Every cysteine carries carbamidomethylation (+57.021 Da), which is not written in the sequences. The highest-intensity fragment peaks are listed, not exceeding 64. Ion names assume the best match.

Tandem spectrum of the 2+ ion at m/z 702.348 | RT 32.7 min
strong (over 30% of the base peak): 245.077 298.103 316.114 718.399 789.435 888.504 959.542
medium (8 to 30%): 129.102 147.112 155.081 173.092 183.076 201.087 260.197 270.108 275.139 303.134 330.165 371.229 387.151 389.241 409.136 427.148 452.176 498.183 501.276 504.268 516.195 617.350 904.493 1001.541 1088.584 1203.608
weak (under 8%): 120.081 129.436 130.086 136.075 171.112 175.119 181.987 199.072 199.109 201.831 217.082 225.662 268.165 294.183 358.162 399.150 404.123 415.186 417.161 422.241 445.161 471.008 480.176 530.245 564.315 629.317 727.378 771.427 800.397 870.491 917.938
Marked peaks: y_1-H2O at 129.102, y_1-NH3 at 130.086, y_1 at 147.112, internal AV at 171.112, a_2 at 173.092, b_2-H2O at 183.076, b_2 at 201.087, internal DE-CO at 217.082, internal DE at 245.077, y_2 at 260.197, b_3-H2O at 298.103, b_3 at 316.114, internal TLD at 330.165, internal LDE at 358.162, y_3-H2O at 371.229, internal ADEA at 387.151, y_3 at 389.241, a_4 at 417.161, b_4-H2O at 427.148, b_4 at 445.161, b_5-H2O at 498.183, y_4 at 504.268, b_5 at 516.195, y_5 at 617.350, y_12-NH3++ at 629.317, y_6 at 718.399, y_7-H2O at 771.427, y_7 at 789.435, y_8-H2O at 870.491, y_8 at 888.504, y_9 at 959.542, y_10 at 1088.584, y_11 at 1203.608
Peptide: EADEAVATLDELK [0.99]
Modified residues: none
Theoretical neutral mass: 1402.6828 Da
Matched intensity: 75%
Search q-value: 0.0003
Order not shown by the fragments: E1-A2

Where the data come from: The enzyme used for digestion was trypsin. Spectra were recorded on Q Exactive HF using HCD fragmentation.